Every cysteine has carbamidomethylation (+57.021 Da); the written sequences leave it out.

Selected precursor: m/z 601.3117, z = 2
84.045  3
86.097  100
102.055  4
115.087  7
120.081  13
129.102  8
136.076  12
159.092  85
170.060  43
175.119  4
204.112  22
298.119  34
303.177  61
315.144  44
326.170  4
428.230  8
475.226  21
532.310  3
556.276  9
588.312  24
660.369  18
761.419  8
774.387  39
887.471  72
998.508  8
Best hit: WQLWLGDQR
Confidence: very strong
Other possibilities: none found
PTMs: none; Elemental formula: C56H80N16O14; Precursor mass error: +4.0 ppm; Share of listed intensity explained: 77%; Bond coverage: 6 of 8; From protein: DUF2066 domain-containing protein (PP_1666, Q88MA8); Organism: Pseudomonas putida; Measured neutral mass: 1200.609 Da
Peaks accounted for: 175.119 (y1) | 303.177 (y2) | 475.226 (y4) | 588.312 (y5) | 774.387 (y6) | 887.471 (y7) | 315.144 (b2) | 428.230 (b3) | 998.508 (y8-NH3) | 298.119 (b2-NH3) | 84.045 (immonium Q-NH3) | 86.097 (immonium L/I) | 159.092 (immonium W)

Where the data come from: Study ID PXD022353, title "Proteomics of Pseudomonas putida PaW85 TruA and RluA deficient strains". In terms of species, the sample is from Pseudomonas putida KT2440. Peptides were generated by digestion with trypsin. For these measurements the instrument was LTQ Orbitrap XL.